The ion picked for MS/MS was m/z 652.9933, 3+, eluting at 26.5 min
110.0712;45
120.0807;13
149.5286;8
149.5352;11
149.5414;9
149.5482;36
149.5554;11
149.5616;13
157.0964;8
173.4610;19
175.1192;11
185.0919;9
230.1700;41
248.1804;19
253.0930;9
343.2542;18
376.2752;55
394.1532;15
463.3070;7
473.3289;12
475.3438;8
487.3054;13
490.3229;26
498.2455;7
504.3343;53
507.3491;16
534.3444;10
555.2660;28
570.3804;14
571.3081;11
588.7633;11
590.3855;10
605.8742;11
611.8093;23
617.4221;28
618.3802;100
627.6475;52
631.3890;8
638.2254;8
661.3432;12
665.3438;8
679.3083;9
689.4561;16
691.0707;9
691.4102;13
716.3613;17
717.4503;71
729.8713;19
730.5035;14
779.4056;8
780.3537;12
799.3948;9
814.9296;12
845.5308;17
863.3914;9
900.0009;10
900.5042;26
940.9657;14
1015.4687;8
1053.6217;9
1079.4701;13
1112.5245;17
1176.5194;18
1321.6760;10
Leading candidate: [+229.1629]-IFQVPSEM[+15.9949]TEDIM[+15.9949]R (99%)
Formula: C81[13C]4H138N19[15N]O28S2
Calculated mass: 1955.9535 Da
Error: +2.3 ppm
Matched intensity: 32%
Bonds covered: 7 of 13
Neutral mass: 1955.958 Da
Stretches of unproven order: P5-M8, E10-M13
Assigned peaks:
mz,ion
120.0807,imm(F)
175.1192,y1
230.1700,whole tag
343.2542,b1
490.3229,b2
590.3855,a3
618.3802,b3
679.3083,y5
689.4561,a4
716.3613,y6-CH4SO
717.4503,b4
780.3537,y6
863.3914,y7-CH4SO
1079.4701,y9-CH4SO
1176.5194,y10-CH4SO

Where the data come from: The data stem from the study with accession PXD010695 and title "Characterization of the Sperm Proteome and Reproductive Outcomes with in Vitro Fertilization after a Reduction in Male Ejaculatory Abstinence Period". This one is from Homo sapiens. Experimental condition: material: sperm from semen; clinical group: normal. Protease used: trypsin. Tandem mass spectra were obtained on Orbitrap Fusion by means of HCD fragmentation.